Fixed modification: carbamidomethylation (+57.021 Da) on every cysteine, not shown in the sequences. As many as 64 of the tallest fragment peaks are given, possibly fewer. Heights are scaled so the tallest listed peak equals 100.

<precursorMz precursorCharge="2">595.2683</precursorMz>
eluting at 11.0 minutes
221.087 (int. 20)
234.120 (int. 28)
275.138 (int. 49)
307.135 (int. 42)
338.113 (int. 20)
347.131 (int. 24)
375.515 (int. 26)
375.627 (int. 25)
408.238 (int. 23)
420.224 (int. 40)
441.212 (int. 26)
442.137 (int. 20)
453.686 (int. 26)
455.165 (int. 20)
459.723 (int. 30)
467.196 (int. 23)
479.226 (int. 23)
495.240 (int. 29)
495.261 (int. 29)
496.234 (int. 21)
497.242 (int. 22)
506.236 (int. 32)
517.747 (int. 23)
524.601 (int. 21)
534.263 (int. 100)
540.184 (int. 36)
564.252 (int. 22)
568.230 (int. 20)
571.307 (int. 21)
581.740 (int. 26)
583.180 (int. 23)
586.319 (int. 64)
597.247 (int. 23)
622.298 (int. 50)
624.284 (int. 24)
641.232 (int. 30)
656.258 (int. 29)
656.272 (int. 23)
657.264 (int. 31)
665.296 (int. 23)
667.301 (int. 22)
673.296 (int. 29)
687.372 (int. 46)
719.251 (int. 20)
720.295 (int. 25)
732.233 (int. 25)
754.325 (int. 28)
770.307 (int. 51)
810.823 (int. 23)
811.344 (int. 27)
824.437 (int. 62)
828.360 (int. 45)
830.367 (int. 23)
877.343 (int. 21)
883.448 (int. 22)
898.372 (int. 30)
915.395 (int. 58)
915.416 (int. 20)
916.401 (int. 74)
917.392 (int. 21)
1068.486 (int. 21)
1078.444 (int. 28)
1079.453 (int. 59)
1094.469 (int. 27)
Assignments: none
Possible sequences: unassigned
Neutral mass: 1188.522 Da

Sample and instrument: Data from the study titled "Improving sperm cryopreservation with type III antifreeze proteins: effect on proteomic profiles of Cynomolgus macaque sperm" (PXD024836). The sample: organism: Macaca fascicularis; material: sperm. Digestion was done with trypsin. Acquisition was done on timsTOF Pro.